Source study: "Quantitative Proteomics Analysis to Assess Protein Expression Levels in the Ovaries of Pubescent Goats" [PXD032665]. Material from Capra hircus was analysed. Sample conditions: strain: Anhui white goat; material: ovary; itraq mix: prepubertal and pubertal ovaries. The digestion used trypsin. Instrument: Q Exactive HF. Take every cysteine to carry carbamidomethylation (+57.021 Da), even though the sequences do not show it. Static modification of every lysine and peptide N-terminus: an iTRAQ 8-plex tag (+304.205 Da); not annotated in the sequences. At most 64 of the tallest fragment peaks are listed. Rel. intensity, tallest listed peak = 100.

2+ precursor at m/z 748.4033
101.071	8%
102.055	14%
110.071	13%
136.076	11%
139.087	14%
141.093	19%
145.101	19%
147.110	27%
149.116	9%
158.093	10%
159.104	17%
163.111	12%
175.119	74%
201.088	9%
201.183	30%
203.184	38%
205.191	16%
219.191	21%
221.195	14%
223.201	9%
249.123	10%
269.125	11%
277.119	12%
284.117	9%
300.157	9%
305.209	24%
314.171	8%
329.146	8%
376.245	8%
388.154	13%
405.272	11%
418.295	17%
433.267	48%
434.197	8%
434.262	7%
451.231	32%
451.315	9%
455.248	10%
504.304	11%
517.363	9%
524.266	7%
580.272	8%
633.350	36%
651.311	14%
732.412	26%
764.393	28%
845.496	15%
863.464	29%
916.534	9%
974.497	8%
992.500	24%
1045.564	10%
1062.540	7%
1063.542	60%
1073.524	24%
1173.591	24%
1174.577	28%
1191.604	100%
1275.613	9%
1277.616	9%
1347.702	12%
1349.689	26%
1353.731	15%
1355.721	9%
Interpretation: QAEVLAEFER
Match probability: 0.99
PTMs: only the fixed ones
Precursor mass error: -4.3 ppm
Explained intensity: 42%
Cleavages seen: 8 of 9
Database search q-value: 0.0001
Measured neutral mass: 1494.792 Da
Residues the ladder does not order: F8-E9
Assignments:
immonium Q	101.071
immonium E	102.055
y1-NH3+	158.093
y1+	175.119
internal AEV	300.157
internal LAE	314.171
a1+	405.272
b1+	433.267
y3-NH3+	434.197
y3+	451.231
b2+	504.304
y4+	580.272
b3+	633.350
y5+	651.311
b4+	732.412
y6+	764.393
b5+	845.496
y7+	863.464
b6+	916.534
y8-H2O+	974.497
y8+	992.500
b7+	1045.564
y9+	1063.542